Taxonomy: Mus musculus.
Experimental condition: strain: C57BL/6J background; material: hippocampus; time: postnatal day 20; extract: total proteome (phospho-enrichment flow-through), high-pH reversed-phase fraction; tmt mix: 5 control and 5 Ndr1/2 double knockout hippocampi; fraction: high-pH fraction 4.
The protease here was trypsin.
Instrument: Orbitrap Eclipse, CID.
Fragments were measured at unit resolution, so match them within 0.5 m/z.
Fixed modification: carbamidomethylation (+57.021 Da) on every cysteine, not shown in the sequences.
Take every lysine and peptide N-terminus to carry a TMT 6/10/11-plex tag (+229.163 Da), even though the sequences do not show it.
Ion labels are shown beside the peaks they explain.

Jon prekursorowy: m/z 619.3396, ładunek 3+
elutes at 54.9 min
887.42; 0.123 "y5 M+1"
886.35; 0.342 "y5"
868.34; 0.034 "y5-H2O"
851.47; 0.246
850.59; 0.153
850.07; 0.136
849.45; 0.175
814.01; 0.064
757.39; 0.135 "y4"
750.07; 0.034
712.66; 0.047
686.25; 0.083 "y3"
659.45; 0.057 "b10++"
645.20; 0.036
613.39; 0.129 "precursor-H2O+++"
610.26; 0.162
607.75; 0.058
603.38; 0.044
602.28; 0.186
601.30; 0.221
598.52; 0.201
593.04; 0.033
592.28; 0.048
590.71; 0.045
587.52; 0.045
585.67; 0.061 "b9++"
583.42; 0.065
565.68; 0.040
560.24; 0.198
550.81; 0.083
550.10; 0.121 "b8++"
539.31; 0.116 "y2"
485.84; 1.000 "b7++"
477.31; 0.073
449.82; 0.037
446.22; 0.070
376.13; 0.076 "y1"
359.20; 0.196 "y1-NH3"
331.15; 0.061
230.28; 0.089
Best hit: ANNRVADEAFYK
Posterior probability: 0.90
PTMs: only the fixed ones
Mass error: -1.3 ppm
Matched intensity: 48%
Backbone bonds with an ion: 5 of 11
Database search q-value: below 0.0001
From protein: Clathrin light chain A (Clta, O08585)
Order not fixed by the main ion series: A1-D7